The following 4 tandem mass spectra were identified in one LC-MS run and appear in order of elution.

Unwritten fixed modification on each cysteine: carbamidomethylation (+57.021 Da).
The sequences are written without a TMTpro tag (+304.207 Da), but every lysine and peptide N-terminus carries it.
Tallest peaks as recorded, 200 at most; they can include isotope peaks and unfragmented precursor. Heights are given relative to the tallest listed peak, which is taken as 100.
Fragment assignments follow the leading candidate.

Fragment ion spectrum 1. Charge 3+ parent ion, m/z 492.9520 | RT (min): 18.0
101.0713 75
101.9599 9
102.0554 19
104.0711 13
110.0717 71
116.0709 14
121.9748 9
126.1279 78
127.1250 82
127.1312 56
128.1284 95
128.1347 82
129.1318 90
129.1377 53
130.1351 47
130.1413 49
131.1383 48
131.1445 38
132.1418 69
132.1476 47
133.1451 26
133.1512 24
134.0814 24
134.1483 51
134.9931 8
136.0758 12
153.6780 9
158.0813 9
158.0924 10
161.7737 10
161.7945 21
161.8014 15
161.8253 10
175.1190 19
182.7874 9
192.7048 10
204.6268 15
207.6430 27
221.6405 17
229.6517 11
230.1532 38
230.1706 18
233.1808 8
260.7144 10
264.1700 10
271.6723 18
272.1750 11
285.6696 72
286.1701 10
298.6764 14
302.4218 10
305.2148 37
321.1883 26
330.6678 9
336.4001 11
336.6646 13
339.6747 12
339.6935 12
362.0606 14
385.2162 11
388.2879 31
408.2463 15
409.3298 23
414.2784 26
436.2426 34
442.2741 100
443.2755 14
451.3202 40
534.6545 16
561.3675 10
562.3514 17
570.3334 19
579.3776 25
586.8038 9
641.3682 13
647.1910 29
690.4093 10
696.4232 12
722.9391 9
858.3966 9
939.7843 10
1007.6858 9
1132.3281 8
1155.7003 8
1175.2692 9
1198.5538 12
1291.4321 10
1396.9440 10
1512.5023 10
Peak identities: 451.3202 [y1 +K], 579.3776 [y2 +Q], 442.2741 [b1 +H], 221.6405 [b1++], 570.3334 [b2 +Q], 285.6696 [b2++], 641.3682 [b3 +A], 321.1883 [b3++], 385.2162 [b4++ +Q], 561.3675 [y2-H2O], 562.3514 [y2-NH3], 690.4093 [y3-H2O], 414.2784 [a1], 101.0713 [immonium Q], 102.0554 [immonium E], 110.0717 [immonium H], 305.2148 [tag ion], 126.1279 [reporter ion], 127.1250 [reporter ion], 127.1312 [reporter ion], 128.1284 [reporter ion], 128.1347 [reporter ion], 129.1318 [reporter ion], 129.1377 [reporter ion], 130.1351 [reporter ion], 130.1413 [reporter ion], 131.1383 [reporter ion], 131.1445 [reporter ion], 132.1418 [reporter ion], 132.1476 [reporter ion], 133.1451 [reporter ion], 133.1512 [reporter ion], 134.1483 [reporter ion], 286.1701 [b2++ M+1], 443.2755 [b1 M+1]
Candidates:
1. HQAQEQK 0.99
Theoretical neutral mass: 1475.8342 Da
Precursor mass error: -0.0 ppm
Matched intensity: 68%
Bonds covered: 6 of 6

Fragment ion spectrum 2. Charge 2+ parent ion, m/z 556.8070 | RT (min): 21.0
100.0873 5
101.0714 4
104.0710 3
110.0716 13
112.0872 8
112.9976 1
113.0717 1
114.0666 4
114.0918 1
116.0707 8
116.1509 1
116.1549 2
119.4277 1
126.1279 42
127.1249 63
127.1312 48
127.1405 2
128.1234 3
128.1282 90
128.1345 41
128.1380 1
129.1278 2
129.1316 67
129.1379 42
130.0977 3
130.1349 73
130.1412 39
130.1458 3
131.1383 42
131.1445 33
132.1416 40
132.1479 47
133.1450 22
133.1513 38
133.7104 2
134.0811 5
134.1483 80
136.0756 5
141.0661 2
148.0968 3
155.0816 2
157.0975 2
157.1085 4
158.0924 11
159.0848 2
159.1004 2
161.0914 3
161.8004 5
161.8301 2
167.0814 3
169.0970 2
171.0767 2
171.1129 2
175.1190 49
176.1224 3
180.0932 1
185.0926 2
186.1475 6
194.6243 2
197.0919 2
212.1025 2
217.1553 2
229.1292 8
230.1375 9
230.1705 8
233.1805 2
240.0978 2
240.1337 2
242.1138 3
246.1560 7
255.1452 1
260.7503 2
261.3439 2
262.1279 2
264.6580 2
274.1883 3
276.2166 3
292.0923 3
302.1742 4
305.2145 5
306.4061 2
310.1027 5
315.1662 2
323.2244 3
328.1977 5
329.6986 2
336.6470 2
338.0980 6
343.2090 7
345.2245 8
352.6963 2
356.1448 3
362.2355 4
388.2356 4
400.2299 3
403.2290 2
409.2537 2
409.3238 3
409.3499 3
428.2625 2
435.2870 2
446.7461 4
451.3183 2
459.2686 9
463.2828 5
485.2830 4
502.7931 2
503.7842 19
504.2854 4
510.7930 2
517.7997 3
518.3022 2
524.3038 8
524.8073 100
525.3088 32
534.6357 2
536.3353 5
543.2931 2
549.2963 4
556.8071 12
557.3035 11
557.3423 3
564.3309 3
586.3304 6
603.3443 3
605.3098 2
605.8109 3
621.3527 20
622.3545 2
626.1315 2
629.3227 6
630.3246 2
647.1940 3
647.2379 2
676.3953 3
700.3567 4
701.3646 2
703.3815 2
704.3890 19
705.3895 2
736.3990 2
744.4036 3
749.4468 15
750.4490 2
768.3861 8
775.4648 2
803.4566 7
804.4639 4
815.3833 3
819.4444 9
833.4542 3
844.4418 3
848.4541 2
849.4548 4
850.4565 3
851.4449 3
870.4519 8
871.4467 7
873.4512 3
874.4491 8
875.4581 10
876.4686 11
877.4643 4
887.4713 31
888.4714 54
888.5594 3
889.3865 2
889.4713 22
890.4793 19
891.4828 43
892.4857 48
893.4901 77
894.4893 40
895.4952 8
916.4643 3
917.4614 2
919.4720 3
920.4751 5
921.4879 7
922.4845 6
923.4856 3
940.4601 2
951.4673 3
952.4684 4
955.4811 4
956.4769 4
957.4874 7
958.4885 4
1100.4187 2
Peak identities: 175.1190 [y1 +R], 246.1560 [y2 +A], 345.2245 [y3 +V], 362.2355 [b1 +G], 463.2828 [b2 +T], 564.3309 [b3 +T], 621.3527 [b4 +G], 768.3861 [b5 +M(+15.99)], 157.1085 [y1-H2O], 158.0924 [y1-NH3], 229.1292 [y2-NH3], 328.1977 [y3-NH3], 428.2625 [y4-CH4SO], 485.2830 [y5-CH4SO], 586.3304 [y6-CH4SO], 603.3443 [b4-H2O], 704.3890 [b5-CH4SO], 803.4566 [b6-CH4SO], 920.4751 [b7-H2O], 435.2870 [a2], 536.3353 [a3], 524.8073 [prec-CH4SO++], 556.8071 [prec++], 112.0872 [immonium R-NH3], 305.2145 [tag ion], 126.1279 [reporter ion], 127.1249 [reporter ion], 127.1312 [reporter ion], 128.1234 [reporter ion], 128.1282 [reporter ion], 128.1345 [reporter ion], 128.1380 [reporter ion], 129.1278 [reporter ion], 129.1316 [reporter ion], 129.1379 [reporter ion], 130.1349 [reporter ion], 130.1412 [reporter ion], 130.1458 [reporter ion], 131.1383 [reporter ion], 131.1445 [reporter ion], 132.1416 [reporter ion], 132.1479 [reporter ion], 133.1450 [reporter ion], 133.1513 [reporter ion], 134.1483 [reporter ion], 176.1224 [y1 M+1], 525.3088 [prec-CH4SO++ M+1], 557.3035 [prec++ M+1], 622.3545 [b4 M+1], 705.3895 [b5-CH4SO M+1], 804.4639 [b6-CH4SO M+1]
Candidates:
1. GTTGM(+15.99)VAR 0.99
Theoretical neutral mass: 1111.5980 Da
Precursor mass error: +1.3 ppm
Matched intensity: 59%
Bonds covered: 7 of 7

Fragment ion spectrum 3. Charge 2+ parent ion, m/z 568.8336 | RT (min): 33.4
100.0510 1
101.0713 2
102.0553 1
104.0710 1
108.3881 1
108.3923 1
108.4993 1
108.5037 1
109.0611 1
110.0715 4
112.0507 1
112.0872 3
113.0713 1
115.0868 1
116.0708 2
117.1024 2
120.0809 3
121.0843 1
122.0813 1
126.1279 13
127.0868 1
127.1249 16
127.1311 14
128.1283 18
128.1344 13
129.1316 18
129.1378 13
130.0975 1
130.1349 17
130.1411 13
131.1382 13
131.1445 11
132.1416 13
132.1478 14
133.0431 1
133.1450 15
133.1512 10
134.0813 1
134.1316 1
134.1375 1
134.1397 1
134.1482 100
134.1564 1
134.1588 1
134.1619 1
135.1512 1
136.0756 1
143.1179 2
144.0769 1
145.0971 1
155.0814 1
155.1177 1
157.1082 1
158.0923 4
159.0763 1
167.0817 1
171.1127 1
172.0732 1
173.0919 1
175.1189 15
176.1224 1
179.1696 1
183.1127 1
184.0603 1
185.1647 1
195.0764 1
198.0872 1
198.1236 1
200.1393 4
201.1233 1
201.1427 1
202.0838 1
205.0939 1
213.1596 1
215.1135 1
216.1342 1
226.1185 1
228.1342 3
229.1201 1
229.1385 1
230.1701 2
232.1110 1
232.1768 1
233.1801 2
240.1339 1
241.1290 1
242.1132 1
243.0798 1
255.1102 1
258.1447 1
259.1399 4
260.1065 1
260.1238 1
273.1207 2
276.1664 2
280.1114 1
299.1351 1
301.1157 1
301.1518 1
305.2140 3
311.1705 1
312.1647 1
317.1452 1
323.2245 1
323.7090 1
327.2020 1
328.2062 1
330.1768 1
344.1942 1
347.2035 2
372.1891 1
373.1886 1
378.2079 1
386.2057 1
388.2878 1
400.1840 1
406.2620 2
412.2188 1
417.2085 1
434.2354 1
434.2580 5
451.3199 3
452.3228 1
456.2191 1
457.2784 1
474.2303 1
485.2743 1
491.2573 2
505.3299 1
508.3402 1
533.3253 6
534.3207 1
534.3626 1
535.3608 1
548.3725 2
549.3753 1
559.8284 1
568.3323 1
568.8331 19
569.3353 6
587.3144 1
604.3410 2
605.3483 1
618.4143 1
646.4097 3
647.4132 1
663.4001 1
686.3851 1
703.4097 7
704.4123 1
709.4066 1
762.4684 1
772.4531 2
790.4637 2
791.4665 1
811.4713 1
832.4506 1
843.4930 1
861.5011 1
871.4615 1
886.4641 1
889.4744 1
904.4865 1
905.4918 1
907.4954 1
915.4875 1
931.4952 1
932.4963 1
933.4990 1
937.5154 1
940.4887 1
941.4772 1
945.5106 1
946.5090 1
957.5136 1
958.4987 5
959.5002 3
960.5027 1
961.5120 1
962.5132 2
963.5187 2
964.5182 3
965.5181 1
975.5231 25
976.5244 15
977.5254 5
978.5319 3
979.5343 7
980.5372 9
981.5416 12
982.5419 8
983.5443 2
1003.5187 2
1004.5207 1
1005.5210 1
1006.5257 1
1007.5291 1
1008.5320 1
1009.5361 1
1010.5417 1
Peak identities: 175.1189 [y1 +R], 276.1664 [y2 +T], 347.2035 [y3 +A], 434.2354 [y4 +S], 491.2573 [y5 +G], 604.3410 [y6 +L], 703.4097 [y7 +V], 434.2580 [b1 +E], 533.3253 [b2 +V], 646.4097 [b3 +L], 790.4637 [b5 +GS], 861.5011 [b6 +A], 157.1082 [y1-H2O], 158.0923 [y1-NH3], 259.1399 [y2-NH3], 330.1768 [y3-NH3], 417.2085 [y4-NH3], 474.2303 [y5-NH3], 587.3144 [y6-NH3], 686.3851 [y7-NH3], 772.4531 [b5-H2O], 843.4930 [b6-H2O], 406.2620 [a1], 505.3299 [a2], 618.4143 [a3], 762.4684 [a5], 559.8284 [prec-H2O++], 568.8331 [prec++], 240.1339 [int. LGS-H2O], 242.1132 [int. SAT-H2O], 258.1447 [int. LGS], 260.1238 [int. SAT], 317.1452 [int. GSAT], 102.0553 [immonium E], 112.0872 [immonium R-NH3], 305.2140 [tag ion], 126.1279 [reporter ion], 127.1249 [reporter ion], 127.1311 [reporter ion], 128.1283 [reporter ion], 128.1344 [reporter ion], 129.1316 [reporter ion], 129.1378 [reporter ion], 130.1349 [reporter ion], 130.1411 [reporter ion], 131.1382 [reporter ion], 131.1445 [reporter ion], 132.1416 [reporter ion], 132.1478 [reporter ion], 133.1450 [reporter ion], 133.1512 [reporter ion], 134.1397 [reporter ion], 134.1482 [reporter ion], 134.1564 [reporter ion], 134.1588 [reporter ion], 135.1512 [reporter ion], 176.1224 [y1 M+1], 569.3353 [prec++ M+1], 605.3483 [y6 M+1], 647.4132 [b3 M+1], 704.4123 [y7 M+1], 791.4665 [b5 M+1]
Candidates:
1. EVLGSATR 0.99
Theoretical neutral mass: 1135.6522 Da
Precursor mass error: +0.4 ppm
Matched intensity: 67%
Bonds covered: 7 of 7

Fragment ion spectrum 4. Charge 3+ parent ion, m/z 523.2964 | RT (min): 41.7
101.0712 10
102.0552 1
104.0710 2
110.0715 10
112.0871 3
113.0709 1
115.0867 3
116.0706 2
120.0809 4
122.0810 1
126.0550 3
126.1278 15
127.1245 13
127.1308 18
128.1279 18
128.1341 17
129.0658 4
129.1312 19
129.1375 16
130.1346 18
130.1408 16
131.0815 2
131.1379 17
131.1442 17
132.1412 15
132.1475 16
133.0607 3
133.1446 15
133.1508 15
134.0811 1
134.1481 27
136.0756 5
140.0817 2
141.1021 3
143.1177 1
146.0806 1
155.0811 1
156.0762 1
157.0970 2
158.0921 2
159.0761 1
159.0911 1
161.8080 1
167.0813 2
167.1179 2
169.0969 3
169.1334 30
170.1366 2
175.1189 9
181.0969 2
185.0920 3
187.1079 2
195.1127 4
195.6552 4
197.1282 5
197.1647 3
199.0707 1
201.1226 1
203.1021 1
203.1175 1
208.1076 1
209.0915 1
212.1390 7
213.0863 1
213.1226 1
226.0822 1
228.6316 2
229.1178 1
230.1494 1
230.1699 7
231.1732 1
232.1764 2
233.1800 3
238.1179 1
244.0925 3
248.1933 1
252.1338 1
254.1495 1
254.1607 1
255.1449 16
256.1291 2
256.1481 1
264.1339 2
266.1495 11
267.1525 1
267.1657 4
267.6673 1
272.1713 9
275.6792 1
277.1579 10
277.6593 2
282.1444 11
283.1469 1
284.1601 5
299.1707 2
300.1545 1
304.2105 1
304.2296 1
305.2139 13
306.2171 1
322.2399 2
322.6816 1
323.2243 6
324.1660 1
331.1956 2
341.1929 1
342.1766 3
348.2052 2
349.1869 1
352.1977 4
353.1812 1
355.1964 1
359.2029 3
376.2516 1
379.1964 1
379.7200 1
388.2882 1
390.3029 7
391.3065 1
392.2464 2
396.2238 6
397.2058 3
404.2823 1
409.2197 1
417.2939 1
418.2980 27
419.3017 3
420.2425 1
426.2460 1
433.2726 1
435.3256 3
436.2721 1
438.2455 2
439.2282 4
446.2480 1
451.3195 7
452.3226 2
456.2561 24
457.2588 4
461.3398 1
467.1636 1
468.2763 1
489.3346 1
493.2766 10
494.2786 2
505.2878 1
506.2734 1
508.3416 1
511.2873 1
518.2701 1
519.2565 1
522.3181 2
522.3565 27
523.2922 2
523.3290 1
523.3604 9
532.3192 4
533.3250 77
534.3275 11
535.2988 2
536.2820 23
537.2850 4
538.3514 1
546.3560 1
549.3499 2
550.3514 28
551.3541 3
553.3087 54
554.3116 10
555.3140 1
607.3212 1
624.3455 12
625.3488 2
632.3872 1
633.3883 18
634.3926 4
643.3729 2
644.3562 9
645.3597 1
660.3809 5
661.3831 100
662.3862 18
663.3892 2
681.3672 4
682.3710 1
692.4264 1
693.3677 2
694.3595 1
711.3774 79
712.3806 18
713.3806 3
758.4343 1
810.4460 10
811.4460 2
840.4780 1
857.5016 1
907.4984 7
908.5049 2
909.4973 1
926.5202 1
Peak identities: 175.1189 [y1 +R], 272.1713 [y2 +P], 359.2029 [y3 +S], 456.2561 [y4 +P], 228.6316 [y4++], 553.3087 [y5 +P], 277.1579 [y5++], 624.3455 [y6 +A], 711.3774 [y7 +S], 810.4460 [y8 +V], 907.4984 [y9 +P], 418.2980 [b1 +L], 533.3250 [b2 +D], 661.3831 [b3 +Q], 758.4343 [b4 +P], 857.5016 [b5 +V], 158.0921 [y1-NH3], 254.1607 [y2-H2O], 255.1449 [y2-NH3], 341.1929 [y3-H2O], 342.1766 [y3-NH3], 438.2455 [y4-H2O], 439.2282 [y4-NH3], 535.2988 [y5-H2O], 536.2820 [y5-NH3], 607.3212 [y6-NH3], 693.3677 [y7-H2O], 643.3729 [b3-H2O], 644.3562 [b3-NH3], 840.4780 [b5-NH3], 926.5202 [b6-H2O], 390.3029 [a1], 633.3883 [a3], 523.2922 [prec+++], 131.0815 [int. SA-CO], 141.1021 [int. AP-CO], 157.0970 [int. PS-CO], 159.0761 [int. SA], 167.0813 [int. PS-H2O], 167.1179 [int. PP-CO], 169.0969 [int. AP], 169.1334 [int. PV-CO], 185.0920 [int. PS], 187.1079 [int. VS], 195.1127 [int. PP], 197.1282 [int. PV], 238.1179 [int. SAP-H2O], 244.0925 [int. DQ], 256.1291 [int. SAP], 264.1339 [int. PPS-H2O], 266.1495 [int. APP], 282.1444 [int. PPS], 284.1601 [int. PVS], 353.1812 [int. SAPP], 355.1964 [int. PVSA], 379.1964 [int. PPSP], 101.0712 [immonium Q], 112.0871 [immonium R-NH3], 305.2139 [tag ion], 126.1278 [reporter ion], 127.1245 [reporter ion], 127.1308 [reporter ion], 128.1279 [reporter ion], 128.1341 [reporter ion], 129.1312 [reporter ion], 129.1375 [reporter ion], 130.1346 [reporter ion], 130.1408 [reporter ion], 131.1379 [reporter ion], 131.1442 [reporter ion], 132.1412 [reporter ion], 132.1475 [reporter ion], 133.1446 [reporter ion], 133.1508 [reporter ion], 134.1481 [reporter ion], 170.1366 [int. PV-CO M+1], 256.1481 [y2-NH3 M+1], 267.1525 [int. APP M+1], 277.6593 [y5++ M+1], 283.1469 [int. PPS M+1], 306.2171 [tag ion M+1], 391.3065 [a1 M+1], 419.3017 [b1 M+1], 457.2588 [y4 M+1], 534.3275 [b2 M+1], 537.2850 [y5-NH3 M+1], 554.3116 [y5 M+1], 555.3140 [y5 M+2], 625.3488 [y6 M+1], 634.3926 [a3 M+1], 645.3597 [b3-NH3 M+1], 662.3862 [b3 M+1], 663.3892 [b3 M+2], 712.3806 [y7 M+1], 713.3806 [y7 M+2], 811.4460 [y8 M+1], 908.5049 [y9 M+1]
Candidates:
1. LDQPVSAPPSPR 0.99
Theoretical neutral mass: 1566.8690 Da
Precursor mass error: -1.1 ppm
Matched intensity: 79%
Bonds covered: 11 of 11

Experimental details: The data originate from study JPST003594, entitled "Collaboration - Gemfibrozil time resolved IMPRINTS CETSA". The sample material stems from Homo sapiens. Time-resolved IMPRINTS-CETSA (thermal shift proteomics) study of PC3 prostate cancer cells treated with 1 mM gemfibrozil, to find proteins whose thermal stability changes over time after treatment. DMSO control and four treatment times (30 min, 2 h, 6 h, 12 h) in three biological replicates were TMT16-multiplexed per heating temperature and fractionated before LC-MS. Recorded for this sample: strain: PC3; fraction: 7. Digestion was done with trypsin. Spectra were recorded on Q Exactive using HCD fragmentation.